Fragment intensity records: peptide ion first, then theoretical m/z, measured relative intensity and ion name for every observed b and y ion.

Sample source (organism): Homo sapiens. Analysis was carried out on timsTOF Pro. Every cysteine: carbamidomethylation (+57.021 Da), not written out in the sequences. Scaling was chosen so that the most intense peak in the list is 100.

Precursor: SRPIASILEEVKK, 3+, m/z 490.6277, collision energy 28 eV
244.140 33 [b2]
263.161 21 [b5(2+)]
275.208 14 [y2]
306.677 42 [b6(2+)]
341.193 19 [b3]
363.219 11 [b7(2+)]
373.226 14 [y6(2+)]
374.276 4 [y3]
454.277 27 [b4]
473.284 13 [y8(2+)]
503.319 8 [y4]
525.314 39 [b5]
612.346 100 [b6]
632.361 53 [y5]
662.385 16 [b12(2+)]
725.430 63 [b7]
745.445 31 [y6]
838.515 12 [b8]
858.529 10 [y7]
945.562 8 [y8]
967.557 9 [b9]
1096.600 2 [b10]

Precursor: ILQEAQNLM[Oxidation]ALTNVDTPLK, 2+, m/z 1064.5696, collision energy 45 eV
260.197 61 [y2]
355.234 79 [b3]
357.250 73 [y3]
458.297 57 [y4]
484.277 38 [b4]
555.314 46 [b5]
573.324 81 [y5]
672.393 31 [y6]
683.372 100 [b6]
786.436 39 [y7]
797.415 17 [b7]
887.483 52 [y8]
910.499 81 [b8]
1000.567 48 [y9]
1057.535 16 [b9]
1071.604 40 [y10]
1128.572 52 [b10]
1218.640 44 [y11]
1241.656 44 [b11]
1331.724 76 [y12]
1342.703 34 [b12]
1445.767 9 [y13]
1456.746 12 [b13]
1555.815 28 [b14]

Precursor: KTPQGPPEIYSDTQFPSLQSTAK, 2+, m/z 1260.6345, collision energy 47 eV
406.230 85 [y4]
455.261 81 [b4]
512.283 85 [b5]
534.288 100 [y5]
831.457 14 [y8]
835.431 87 [b8]
948.515 80 [b9]
978.525 75 [y9]

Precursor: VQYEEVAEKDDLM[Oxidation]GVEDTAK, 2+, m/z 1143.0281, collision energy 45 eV
434.225 28 [y4]
520.240 100 [b4]
563.267 14 [y5]
649.283 34 [b5]
662.336 31 [y6]
748.351 18 [b6]
979.477 86 [y9]
1209.530 38 [y11]

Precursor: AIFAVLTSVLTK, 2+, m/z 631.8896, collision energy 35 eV
248.160 22 [y2]
332.197 66 [b3]
361.245 56 [y3]
403.234 57 [b4]
460.313 32 [y4]
502.302 19 [b5]
547.345 42 [y5]
615.386 28 [b6]
648.393 43 [y6]
716.434 10 [b7]
761.477 84 [y7]
860.545 100 [y8]
931.582 35 [y9]
1078.651 26 [y10]
1191.735 5 [y11]